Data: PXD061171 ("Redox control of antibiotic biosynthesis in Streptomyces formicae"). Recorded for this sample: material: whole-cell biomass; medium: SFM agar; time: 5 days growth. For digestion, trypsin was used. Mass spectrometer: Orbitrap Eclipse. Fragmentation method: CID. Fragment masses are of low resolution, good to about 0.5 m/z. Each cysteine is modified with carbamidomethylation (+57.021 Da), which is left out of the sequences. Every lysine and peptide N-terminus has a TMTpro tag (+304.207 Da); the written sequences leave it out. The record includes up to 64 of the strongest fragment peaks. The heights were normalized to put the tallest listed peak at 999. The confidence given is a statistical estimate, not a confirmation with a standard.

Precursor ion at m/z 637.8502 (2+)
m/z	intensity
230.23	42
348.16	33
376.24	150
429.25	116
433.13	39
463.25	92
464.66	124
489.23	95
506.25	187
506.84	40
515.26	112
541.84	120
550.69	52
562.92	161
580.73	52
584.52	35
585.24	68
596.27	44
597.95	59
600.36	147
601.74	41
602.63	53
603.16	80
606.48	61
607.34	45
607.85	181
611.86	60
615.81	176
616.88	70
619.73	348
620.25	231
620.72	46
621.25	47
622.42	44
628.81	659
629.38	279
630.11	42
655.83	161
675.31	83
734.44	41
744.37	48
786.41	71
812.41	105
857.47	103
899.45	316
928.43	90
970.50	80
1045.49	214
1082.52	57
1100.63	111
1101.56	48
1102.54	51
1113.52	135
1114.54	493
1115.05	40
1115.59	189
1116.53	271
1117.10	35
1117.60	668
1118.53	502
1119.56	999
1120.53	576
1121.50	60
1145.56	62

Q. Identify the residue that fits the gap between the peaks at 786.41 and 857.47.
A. The spacing of 71.06 matches alanine (A), whose residue mass is 71.04.

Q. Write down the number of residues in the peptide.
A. Residues: 9.

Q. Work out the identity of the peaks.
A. 628.81 p-H2O²⁺, 899.45 y8, 376.24 b1, 600.36 b3, 429.25 b5²⁺, 515.26 b7²⁺, 1100.63 b8, 812.41 y7, 857.47 b5, 489.23 y5, 463.25 b2, 928.43 b6, 675.31 y6, 786.41 b4, 1082.52 b8-H2O, 1101.56 b8 iso1, 348.16 a1

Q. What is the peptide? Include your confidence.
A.
- ASHWAATAR (near certain)

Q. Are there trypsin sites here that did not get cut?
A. None were missed.